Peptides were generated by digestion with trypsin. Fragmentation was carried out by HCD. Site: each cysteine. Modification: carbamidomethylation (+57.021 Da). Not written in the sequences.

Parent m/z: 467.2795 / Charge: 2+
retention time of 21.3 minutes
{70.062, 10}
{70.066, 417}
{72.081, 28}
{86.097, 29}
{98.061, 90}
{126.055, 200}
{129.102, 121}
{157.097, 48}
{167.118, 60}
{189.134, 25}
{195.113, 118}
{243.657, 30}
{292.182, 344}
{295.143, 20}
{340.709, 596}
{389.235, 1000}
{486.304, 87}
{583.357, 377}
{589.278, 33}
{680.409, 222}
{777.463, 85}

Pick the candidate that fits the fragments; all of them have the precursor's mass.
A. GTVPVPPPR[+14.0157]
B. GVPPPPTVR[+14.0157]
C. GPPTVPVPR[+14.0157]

Select B (GVPPPPTVR[+14.0157]).

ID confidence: 0.99
Fragment ions:
mz,ion
389.235,y7^2+
340.709,y6^2+
70.066,imm. P
583.357,y5
292.182,y5^2+
680.409,y6
129.102,a2
195.113,internal-PP
486.304,y4
777.463,y7
167.118,internal-PP-28
157.097,b2
243.657,y4^2+
72.081,imm. V
189.134,y1